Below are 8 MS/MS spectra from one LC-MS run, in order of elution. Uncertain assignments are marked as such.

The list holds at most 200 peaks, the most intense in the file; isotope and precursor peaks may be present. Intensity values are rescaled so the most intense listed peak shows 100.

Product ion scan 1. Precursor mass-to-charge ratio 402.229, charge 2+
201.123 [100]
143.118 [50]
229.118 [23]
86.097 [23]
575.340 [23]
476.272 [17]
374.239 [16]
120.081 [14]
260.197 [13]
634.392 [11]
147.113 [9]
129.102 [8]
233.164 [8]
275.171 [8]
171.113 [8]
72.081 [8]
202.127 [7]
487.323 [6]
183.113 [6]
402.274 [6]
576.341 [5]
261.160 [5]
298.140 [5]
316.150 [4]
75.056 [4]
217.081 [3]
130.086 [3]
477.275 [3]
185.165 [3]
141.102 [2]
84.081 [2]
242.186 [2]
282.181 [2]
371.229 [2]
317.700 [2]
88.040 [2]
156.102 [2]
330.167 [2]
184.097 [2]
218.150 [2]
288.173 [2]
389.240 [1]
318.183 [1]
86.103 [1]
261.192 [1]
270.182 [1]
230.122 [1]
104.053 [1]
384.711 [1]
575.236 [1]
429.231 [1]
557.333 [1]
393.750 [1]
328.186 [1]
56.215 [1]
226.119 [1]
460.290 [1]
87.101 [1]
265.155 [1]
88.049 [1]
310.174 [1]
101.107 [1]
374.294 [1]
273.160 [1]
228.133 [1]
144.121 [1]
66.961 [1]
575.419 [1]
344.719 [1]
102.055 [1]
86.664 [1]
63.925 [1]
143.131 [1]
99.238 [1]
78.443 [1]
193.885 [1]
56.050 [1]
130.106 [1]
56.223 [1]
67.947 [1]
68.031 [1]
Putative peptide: DLVSELK
Chance of being right: 85%
Could also be: other (confidence 15%)
Fragment ions: 72.081: immonium V, 84.081: immonium K-NH3, 86.097: immonium L/I, 87.101: immonium L/I M+1, 88.040: a1, 101.107: immonium K, 102.055: immonium E, 129.102: y1-H2O, 130.086: y1-NH3, 130.106: y1-H2O M+1, 147.113: y1, 201.123: a2, 202.127: a2 M+1, 217.081: internal SE, 229.118: b2, 230.122: b2 M+1, 242.186: y2-H2O, 260.197: y2, 288.173: y5++, 298.140: internal VSE-H2O, 310.174: b3-H2O, 316.150: internal VSE, 328.186: b3, 330.167: internal SEL, 344.719: y6++, 371.229: y3-H2O, 389.240: y3, 429.231: internal LVSE, 476.272: y4, 477.275: y4 M+1, 557.333: y5-H2O, 575.340: y5, 576.341: y5 M+1

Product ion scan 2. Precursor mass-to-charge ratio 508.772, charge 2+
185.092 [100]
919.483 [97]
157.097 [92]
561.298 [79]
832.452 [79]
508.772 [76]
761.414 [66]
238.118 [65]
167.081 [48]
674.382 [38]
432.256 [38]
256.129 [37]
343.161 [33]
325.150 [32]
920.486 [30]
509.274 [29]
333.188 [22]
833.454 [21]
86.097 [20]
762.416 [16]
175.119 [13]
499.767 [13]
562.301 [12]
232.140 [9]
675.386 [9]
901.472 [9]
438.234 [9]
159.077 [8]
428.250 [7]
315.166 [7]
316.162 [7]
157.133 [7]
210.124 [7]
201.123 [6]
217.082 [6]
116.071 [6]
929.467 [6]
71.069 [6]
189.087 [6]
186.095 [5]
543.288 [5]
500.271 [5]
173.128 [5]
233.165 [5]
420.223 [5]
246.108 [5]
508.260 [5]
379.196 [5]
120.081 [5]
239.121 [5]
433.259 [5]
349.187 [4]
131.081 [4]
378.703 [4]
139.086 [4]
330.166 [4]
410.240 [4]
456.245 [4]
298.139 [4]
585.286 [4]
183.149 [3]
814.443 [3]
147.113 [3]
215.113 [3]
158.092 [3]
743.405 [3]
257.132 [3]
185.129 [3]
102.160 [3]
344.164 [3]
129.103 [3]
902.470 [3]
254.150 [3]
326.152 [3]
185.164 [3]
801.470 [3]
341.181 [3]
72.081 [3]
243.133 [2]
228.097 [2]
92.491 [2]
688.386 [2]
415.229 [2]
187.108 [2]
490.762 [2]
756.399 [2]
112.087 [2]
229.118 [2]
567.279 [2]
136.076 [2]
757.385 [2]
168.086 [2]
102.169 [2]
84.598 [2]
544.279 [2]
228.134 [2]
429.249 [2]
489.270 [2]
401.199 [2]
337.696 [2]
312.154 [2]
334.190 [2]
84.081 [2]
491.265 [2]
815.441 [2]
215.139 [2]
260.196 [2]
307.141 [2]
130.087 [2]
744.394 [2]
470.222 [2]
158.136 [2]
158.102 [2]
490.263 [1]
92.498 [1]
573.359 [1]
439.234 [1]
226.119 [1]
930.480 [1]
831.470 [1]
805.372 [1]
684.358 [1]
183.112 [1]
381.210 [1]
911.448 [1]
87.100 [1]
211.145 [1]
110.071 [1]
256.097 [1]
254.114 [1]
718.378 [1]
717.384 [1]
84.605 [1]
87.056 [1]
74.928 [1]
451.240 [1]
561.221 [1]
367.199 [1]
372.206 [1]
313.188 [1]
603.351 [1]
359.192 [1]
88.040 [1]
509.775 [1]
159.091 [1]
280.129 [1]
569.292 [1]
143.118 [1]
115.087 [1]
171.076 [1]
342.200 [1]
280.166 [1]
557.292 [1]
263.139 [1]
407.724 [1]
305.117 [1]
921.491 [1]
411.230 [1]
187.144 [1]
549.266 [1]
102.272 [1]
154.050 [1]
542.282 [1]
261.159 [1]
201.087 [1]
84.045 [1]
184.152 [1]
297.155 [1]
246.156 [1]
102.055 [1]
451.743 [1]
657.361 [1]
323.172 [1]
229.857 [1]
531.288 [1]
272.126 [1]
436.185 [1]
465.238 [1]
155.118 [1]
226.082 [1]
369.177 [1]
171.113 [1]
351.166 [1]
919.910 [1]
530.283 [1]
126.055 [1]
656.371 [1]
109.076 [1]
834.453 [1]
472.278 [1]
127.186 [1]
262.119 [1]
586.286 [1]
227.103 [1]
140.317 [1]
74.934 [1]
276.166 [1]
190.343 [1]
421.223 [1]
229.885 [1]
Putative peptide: unassigned

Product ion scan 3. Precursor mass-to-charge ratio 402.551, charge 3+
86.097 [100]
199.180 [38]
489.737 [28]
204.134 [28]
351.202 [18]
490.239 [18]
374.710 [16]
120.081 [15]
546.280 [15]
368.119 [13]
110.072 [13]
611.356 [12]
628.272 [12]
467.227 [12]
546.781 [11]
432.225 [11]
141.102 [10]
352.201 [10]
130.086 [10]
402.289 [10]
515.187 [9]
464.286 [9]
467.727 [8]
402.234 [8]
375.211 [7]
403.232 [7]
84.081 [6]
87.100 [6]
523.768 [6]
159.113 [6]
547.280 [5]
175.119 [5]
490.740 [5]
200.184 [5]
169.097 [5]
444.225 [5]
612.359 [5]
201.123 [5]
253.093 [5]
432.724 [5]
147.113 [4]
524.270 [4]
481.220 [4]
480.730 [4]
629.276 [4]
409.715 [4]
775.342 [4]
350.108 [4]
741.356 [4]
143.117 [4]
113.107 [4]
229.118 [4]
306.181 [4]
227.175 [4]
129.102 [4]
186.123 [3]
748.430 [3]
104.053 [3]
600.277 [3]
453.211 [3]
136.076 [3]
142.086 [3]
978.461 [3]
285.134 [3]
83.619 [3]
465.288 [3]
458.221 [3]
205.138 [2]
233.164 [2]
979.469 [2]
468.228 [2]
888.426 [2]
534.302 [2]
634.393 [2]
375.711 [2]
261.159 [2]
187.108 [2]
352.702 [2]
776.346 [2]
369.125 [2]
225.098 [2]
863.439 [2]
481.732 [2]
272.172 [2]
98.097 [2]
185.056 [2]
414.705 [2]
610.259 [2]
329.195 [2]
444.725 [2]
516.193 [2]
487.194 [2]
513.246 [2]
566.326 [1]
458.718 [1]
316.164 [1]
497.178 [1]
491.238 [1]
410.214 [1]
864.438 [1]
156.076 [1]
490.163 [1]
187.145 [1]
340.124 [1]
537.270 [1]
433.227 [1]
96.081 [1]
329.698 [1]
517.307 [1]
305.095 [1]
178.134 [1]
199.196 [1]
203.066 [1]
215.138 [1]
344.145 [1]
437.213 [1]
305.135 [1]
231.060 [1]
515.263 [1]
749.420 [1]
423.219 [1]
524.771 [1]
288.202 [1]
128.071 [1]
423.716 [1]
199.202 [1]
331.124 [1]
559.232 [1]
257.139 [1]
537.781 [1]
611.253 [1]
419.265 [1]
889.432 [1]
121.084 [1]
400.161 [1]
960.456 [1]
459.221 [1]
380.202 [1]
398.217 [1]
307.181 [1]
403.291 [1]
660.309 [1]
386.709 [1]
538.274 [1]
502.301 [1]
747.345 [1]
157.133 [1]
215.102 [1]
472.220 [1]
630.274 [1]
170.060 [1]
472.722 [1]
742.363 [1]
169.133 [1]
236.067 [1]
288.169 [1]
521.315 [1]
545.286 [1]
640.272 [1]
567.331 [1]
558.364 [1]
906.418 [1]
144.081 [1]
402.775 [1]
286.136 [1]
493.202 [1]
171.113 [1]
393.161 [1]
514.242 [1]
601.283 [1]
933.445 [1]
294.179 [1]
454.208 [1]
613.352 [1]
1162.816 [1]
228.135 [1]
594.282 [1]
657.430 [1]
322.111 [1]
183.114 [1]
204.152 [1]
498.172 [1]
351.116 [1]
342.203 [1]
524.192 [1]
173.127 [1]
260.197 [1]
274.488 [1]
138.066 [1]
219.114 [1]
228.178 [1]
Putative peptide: YHREVGLGFK
Chance of being right: 50%
Could also be: AMTKDNNLLGK at M+1 (confidence 15%); YHREVGLFGK (confidence 5%); other (confidence 30%)
Fragment ions, assuming the first: 84.081: immonium K-NH3, 86.097: immonium L/I, 87.100: immonium L/I M+1, 110.072: immonium H, 120.081: immonium F, 121.084: immonium F M+1, 129.102: y1-H2O, 130.086: y1-NH3, 136.076: immonium Y, 147.113: y1, 228.135: internal GLG, 229.118: b3++, 261.159: y5++, 294.179: y2, 351.202: y3, 464.286: y4, 465.288: y4 M+1, 749.420: y7

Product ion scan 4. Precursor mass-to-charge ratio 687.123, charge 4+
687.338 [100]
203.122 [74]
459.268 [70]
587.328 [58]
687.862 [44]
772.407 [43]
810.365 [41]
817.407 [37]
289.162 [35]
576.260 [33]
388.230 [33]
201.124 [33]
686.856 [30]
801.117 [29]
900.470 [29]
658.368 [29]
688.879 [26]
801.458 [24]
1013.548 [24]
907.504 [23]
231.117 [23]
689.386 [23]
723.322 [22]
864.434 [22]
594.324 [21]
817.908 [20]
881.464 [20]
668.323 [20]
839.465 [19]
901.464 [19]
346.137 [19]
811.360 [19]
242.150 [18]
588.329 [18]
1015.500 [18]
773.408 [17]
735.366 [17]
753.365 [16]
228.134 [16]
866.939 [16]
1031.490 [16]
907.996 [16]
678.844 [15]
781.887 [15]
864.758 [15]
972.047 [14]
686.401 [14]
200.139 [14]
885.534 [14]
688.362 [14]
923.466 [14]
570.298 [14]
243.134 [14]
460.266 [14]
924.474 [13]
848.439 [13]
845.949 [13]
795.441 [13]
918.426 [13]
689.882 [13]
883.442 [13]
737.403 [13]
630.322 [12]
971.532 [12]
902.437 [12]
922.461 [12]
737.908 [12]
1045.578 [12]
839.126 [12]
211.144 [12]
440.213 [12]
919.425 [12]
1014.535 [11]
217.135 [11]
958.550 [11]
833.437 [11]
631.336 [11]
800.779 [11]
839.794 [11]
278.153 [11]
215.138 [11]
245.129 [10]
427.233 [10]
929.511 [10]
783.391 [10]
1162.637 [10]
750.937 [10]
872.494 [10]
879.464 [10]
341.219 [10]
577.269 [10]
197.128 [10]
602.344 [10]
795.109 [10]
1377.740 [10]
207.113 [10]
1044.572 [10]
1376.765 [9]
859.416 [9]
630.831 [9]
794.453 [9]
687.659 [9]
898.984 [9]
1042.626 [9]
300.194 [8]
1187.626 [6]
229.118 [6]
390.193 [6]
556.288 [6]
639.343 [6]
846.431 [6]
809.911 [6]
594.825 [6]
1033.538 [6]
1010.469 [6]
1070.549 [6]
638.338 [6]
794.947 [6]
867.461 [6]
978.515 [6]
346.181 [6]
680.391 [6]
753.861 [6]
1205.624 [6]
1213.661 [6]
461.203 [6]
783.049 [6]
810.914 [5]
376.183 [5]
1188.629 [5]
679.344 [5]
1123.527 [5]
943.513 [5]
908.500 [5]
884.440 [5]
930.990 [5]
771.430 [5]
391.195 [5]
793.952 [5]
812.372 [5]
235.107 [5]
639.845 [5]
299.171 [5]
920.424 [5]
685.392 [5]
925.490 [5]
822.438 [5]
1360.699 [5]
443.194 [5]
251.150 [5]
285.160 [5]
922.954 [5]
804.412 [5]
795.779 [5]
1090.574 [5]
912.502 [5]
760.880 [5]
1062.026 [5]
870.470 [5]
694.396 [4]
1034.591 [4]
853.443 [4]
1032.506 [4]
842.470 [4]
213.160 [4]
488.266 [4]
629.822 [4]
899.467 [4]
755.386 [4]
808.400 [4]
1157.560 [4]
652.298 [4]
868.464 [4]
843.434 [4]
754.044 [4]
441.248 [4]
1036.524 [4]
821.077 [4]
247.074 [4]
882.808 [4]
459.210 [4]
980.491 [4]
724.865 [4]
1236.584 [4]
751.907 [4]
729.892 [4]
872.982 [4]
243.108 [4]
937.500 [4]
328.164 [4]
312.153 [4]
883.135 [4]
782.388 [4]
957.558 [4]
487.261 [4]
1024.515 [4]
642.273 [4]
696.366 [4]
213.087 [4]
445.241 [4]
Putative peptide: VMDPFTIKPIDKFSIIQNAQAVGGR
Chance of being right: 99%
Fragment ions: 203.122: a2, 228.134: internal AVG, 231.117: b2, 289.162: y3, 299.171: internal QAV, 346.137: b3, 388.230: y4, 391.195: internal DKF, 427.233: internal IQNA, 443.194: b4, 459.268: y5, 461.203: internal DPFT, 570.298: y6-NH3, 587.328: y6, 588.329: y6 M+1, 658.368: y7, 688.362: internal PIDKFS, 755.386: y8-NH3, 772.407: y8, 773.408: y8 M+1, 800.779: y22+++, 801.117: y22+++ M+1, 801.458: y22+++ M+2, 804.412: b7, 839.126: y23+++, 839.465: y23+++ M+1, 839.794: y23+++ M+2, 882.808: y24+++, 883.135: y24+++ M+1, 883.442: y9-NH3, 884.440: y9-NH3 M+1, 898.984: y17-NH3++, 900.470: y9, 907.504: y17++, 971.532: y18++, 1013.548: y10, 1044.572: b18++, 1213.661: y12

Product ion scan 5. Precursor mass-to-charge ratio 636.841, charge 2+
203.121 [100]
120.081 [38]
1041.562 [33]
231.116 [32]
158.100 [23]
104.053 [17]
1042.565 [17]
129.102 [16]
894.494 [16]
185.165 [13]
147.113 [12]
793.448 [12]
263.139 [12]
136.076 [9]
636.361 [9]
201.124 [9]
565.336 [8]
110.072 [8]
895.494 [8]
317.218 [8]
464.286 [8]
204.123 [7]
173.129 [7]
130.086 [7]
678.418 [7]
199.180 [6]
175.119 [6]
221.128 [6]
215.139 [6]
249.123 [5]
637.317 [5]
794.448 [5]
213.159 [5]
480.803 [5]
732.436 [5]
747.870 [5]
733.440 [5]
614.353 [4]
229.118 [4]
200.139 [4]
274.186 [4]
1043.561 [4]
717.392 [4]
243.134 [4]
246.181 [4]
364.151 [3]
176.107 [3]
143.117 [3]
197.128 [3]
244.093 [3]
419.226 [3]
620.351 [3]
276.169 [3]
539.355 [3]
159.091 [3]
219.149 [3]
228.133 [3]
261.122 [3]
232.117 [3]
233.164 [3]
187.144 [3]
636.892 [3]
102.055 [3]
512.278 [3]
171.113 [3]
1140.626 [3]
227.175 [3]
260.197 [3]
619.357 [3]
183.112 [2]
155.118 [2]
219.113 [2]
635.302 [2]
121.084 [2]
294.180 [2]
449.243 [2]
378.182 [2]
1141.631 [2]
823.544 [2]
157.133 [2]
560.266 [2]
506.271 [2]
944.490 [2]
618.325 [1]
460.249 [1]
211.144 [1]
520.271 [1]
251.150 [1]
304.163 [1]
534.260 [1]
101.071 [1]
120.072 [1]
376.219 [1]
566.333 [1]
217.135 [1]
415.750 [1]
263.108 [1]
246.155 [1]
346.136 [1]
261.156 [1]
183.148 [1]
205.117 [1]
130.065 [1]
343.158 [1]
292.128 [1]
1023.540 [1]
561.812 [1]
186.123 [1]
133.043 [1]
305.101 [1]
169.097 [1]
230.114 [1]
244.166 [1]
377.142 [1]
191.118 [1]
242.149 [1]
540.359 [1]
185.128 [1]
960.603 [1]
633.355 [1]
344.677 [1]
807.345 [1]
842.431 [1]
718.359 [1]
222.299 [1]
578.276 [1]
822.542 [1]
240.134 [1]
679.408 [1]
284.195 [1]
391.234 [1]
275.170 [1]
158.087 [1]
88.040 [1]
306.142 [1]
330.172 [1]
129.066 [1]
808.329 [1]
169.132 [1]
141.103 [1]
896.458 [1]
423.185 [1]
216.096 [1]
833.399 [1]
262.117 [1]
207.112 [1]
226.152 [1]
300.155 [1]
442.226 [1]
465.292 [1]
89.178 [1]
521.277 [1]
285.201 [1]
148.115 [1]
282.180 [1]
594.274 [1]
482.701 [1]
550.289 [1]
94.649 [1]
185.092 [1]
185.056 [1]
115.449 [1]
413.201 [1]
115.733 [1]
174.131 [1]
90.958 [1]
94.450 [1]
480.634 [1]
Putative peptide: none found

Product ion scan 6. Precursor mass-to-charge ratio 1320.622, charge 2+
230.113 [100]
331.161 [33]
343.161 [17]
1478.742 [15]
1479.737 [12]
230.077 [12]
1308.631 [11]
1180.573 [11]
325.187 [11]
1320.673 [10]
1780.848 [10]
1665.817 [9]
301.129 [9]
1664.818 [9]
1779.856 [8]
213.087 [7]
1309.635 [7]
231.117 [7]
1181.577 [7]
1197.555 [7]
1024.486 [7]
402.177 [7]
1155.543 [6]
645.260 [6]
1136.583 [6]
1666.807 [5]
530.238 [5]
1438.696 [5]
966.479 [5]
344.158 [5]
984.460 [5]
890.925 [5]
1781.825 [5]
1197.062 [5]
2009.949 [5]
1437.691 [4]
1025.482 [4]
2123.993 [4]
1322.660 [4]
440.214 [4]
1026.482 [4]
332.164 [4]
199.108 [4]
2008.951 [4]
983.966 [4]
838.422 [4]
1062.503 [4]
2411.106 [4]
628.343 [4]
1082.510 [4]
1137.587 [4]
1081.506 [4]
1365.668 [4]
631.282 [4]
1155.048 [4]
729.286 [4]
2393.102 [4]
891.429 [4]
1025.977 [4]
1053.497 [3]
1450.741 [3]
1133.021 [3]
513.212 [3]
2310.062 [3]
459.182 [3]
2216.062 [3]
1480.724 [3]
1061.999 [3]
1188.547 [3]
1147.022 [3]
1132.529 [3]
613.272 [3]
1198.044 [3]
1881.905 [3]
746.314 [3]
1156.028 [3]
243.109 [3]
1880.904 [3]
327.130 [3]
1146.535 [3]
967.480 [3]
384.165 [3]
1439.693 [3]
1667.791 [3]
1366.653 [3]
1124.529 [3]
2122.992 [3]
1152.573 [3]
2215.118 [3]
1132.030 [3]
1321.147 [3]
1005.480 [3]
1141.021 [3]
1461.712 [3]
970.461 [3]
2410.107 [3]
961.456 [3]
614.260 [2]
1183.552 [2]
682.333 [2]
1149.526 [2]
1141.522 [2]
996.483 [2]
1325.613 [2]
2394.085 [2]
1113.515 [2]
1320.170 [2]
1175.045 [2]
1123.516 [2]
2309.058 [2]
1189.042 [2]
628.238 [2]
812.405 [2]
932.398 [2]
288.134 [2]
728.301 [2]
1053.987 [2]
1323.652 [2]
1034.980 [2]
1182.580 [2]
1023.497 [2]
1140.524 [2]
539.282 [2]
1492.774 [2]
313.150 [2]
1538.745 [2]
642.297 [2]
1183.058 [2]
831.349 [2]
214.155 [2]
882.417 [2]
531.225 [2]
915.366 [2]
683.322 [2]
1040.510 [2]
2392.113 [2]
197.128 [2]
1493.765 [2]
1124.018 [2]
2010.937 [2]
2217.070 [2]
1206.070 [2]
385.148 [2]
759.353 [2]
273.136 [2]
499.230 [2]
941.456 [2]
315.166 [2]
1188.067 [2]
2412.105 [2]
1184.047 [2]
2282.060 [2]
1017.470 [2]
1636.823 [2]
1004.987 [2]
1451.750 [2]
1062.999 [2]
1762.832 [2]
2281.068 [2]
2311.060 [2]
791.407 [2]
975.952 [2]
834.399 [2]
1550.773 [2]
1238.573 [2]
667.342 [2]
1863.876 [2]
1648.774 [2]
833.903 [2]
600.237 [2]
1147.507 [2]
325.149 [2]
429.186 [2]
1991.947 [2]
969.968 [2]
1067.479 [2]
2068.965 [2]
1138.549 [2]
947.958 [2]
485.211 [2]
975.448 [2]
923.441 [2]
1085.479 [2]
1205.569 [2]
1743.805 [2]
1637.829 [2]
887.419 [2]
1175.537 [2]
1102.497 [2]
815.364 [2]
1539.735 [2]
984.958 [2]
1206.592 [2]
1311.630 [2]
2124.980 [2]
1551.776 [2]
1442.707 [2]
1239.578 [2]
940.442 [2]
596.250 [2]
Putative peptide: unassigned

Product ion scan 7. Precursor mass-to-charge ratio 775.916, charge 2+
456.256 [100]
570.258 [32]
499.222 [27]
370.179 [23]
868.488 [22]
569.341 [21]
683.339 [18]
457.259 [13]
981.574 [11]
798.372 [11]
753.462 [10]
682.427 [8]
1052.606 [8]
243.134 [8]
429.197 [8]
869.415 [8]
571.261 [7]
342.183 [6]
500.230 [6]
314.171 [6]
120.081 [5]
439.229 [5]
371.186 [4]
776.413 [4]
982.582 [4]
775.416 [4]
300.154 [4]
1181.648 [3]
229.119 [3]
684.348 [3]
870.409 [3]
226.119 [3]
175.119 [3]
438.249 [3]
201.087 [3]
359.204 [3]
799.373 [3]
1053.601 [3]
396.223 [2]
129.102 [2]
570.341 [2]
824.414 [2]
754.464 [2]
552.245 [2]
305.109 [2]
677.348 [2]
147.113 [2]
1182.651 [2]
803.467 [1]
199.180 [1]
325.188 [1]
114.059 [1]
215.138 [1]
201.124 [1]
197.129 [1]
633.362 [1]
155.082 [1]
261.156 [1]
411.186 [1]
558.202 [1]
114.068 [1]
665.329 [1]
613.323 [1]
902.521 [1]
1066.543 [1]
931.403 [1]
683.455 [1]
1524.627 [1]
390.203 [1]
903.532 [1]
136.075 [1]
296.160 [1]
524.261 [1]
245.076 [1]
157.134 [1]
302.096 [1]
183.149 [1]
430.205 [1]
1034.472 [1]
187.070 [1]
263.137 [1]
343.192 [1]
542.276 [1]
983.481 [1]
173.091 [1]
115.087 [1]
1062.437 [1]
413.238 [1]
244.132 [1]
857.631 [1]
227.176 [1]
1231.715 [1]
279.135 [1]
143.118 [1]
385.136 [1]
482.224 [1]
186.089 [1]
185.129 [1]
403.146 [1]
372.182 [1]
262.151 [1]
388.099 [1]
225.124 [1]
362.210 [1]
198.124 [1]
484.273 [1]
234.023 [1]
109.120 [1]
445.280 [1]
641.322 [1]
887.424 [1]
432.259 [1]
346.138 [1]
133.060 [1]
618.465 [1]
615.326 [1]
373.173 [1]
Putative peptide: no peptide assigned

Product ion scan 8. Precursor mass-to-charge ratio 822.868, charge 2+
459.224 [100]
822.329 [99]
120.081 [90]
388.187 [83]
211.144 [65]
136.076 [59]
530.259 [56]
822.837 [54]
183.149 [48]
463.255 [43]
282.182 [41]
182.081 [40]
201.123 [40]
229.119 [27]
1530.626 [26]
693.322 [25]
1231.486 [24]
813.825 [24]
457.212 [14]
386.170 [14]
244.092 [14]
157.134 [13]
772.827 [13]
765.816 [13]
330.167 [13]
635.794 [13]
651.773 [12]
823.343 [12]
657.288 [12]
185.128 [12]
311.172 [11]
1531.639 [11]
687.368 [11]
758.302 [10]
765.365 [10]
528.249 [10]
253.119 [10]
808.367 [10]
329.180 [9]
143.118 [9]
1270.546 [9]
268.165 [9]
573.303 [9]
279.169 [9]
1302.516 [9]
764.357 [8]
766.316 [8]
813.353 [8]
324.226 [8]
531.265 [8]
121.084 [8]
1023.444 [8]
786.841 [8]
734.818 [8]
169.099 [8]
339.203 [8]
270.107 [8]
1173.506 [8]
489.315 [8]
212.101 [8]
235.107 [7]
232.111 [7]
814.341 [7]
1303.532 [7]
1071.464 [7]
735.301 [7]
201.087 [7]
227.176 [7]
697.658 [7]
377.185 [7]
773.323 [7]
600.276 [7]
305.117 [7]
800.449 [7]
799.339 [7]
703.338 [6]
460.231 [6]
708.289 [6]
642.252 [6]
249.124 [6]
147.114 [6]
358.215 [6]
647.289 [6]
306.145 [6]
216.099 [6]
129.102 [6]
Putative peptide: unknown

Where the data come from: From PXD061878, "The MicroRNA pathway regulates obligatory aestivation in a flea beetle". This sample is of Psylliodes chrysocephalus origin. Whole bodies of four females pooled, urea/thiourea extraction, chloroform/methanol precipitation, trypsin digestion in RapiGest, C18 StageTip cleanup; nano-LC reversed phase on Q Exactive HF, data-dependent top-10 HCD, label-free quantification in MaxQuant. Digestion enzyme: trypsin. The technique used to fragment the peptides was HCD.